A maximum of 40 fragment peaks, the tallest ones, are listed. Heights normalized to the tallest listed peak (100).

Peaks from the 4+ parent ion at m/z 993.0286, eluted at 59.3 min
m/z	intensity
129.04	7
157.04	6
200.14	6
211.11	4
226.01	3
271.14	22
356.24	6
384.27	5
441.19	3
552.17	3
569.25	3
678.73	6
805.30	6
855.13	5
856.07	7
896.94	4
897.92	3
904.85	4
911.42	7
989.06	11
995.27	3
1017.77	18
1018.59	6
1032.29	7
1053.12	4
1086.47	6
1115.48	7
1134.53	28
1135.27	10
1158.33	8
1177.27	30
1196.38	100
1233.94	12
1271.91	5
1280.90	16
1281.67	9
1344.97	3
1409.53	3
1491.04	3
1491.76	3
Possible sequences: {"GVNIGGAGSYIYEKPQTEAPQVTGPIEVPVVRTEERK": 0.90}
Matched intensity: 70%
Cleavages seen: 12 of 36
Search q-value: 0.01
From protein: Cysteine-rich protein 2 (Crip2, Q9DCT8)
Taxon: Mus musculus
What each peak is: 157.04 b2 | 271.14 b3 | 356.24 a4 | 384.27 b4 | 441.19 b5 | 552.17 b7-NH3 | 569.25 b7 | 896.94 y24+++ | 1017.77 y18++ | 1053.12 y19++ | 1086.47 y28+++ | 1115.48 y29+++ | 1134.53 b12-H2O or y30+++ | 1177.27 y32+++ | 1196.38 y33+++ | 1233.94 y34+++ | 1280.90 y23++ | 1344.97 y24++ | 1491.04 y26++

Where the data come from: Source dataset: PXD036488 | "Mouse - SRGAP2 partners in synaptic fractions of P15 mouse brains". The sample comes from Mus musculus. The sample: strain: Swiss; material: brain synaptic membrane fraction; time: postnatal day 15; extract: co-immunoprecipitation, on-bead tryptic digest. Enzyme used for proteolysis: trypsin. The peptide ions were fragmented by HCD; the mass spectrometer was Orbitrap Fusion. MS2 resolution: low (0.5 m/z tolerance).